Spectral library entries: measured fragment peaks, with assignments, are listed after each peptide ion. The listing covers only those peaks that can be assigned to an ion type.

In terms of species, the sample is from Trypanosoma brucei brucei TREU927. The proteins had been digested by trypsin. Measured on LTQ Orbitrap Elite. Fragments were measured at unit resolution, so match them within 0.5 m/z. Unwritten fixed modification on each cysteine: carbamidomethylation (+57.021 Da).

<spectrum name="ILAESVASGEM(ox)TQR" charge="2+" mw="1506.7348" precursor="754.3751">
<masses>298.2 404.2 427.4 496.2 551.4 585.4 595.5 596.4 613.5 614.5 641.4 666.4 667.4 680.3 684.4 698.1 719.4 737.4 738.4 745.7 806.5 810.4 824.4 825.4 828.5 877.5 895.6 896.5 994.6 1063.6 1081.6 1082.6 1104.6 1210.6 1281.8</masses>
<heights>48 97 57 40 165 41 306 116 172 47 144 174 49 180 137 58 53 794 137 187 48 55 845 244 43 115 1000 327 161 44 200 90 48 45 88</heights>
<ann>"b3+" "y3+" "b4+" "b5-H2O+" "y4+" "a6+" "b6-H2O+" "b6-H2O+ M+1" "b6+" "b6+ M+1" "y12++" "b7-H2O+" "b7-H2O+ M+1" "y5+" "b7+" "y13++" "y6-H2O+" "y6+" "y6+ M+1" "parent-H2O++" "y7-H2O+" "b9-H2O+" "y7+" "y7+ M+1" "b9+" "y8-H2O+" "y8+" "y8+ M+1" "y9+" "y10-H2O+" "y10+" "y10+ M+1" "b11+" "y11+" "y12+"</ann>
</spectrum>
Estimated confidence: 0.99

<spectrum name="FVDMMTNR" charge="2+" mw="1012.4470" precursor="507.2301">
<masses>175.1 219.2 247.1 272.1 289.1 362.2 390.2 493.2 498.4 521.3 522.2 624.3 652.3 767.4 768.3</masses>
<heights>38 408 305 29 32 134 170 55 346 169 31 79 146 1000 251</heights>
<ann>"y1+" "a2+" "b2+" "y2-NH3+" "y2+" "b3+" "y3+" "b4+" "parent-H2O++" "y4+" "y4+ M+1" "b5+" "y5+" "y6+" "y6+ M+1"</ann>
</spectrum>
Estimated confidence: 0.99

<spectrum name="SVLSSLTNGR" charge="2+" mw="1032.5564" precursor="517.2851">
<masses>159.1 187.0 232.2 300.2 346.2 369.3 387.2 424.3 447.2 448.2 456.3 508.5 560.3 569.4 587.3 629.5 647.4 648.4 670.5 688.4 734.4 735.4 847.5 848.6</masses>
<heights>276 383 135 279 238 72 197 942 576 143 261 1000 281 139 213 67 375 81 66 163 460 226 480 181</heights>
<ann>"a2+" "b2+" "y2+" "b3+" "y3+" "b4-H2O+" "b4+" "y8++" "y4+" "y4+ M+1" "b5-H2O+" "parent-H2O++" "y5+" "b6-H2O+" "b6+" "y6-H2O+" "y6+" "y6+ M+1" "b7-H2O+" "b7+" "y7+" "y7+ M+1" "y8+" "y8+ M+1"</ann>
</spectrum>
Estimated confidence: 0.99